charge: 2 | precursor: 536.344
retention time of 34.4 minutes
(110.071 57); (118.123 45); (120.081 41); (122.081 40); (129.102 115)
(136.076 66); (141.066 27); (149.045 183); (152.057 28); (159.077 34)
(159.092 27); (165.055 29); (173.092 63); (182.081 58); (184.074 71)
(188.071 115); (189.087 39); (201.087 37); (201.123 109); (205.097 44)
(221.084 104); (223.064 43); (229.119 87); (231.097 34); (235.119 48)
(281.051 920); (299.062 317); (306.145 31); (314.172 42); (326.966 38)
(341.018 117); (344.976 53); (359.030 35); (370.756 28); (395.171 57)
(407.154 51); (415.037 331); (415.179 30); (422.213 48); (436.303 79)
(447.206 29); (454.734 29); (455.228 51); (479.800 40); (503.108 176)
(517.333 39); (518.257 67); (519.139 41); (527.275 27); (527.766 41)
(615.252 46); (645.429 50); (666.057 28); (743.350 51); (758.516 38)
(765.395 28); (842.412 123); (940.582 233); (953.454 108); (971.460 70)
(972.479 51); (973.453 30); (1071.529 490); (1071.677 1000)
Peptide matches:
1) AELLKKEKI (confidence 90%)
Modifications: none
Chemical formula: C49H90N12O14
Calculated mass: 1070.6699 Da
Intensity explained: 24%
Species: Homo sapiens
Measured neutral mass: 1070.673 Da
Stretches of unproven order: A1-E2, K6-K8
Annotated peaks: 173.092 a2 | 201.087 b2 | 314.172 b3 | 370.756 y6-H2O++ | 436.303 y7++ | 517.333 y4 | 645.429 y5 | 758.516 y6 | 940.582 b8 | 1071.677 precursor
Further peaks fit a co-eluting peptide: VEVKHGDTW, 2+, precursor 535.77. Ions: 205.097 y1 | 229.119 b2 | 306.145 y2 | 615.252 y5 | 743.350 y6 | 765.395 b7 | 842.412 y7 | 971.460 y8

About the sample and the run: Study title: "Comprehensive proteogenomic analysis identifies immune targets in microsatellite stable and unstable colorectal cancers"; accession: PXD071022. Species of origin: Homo sapiens. The sample: material: primary tumor tissue (sigmoid colon); clinical group: colon adenocarcinoma; extract: HLA class I peptides (W6/32 immunoprecipitation). Digestion: none; peptides measured without protease treatment. Run on Orbitrap Ascend.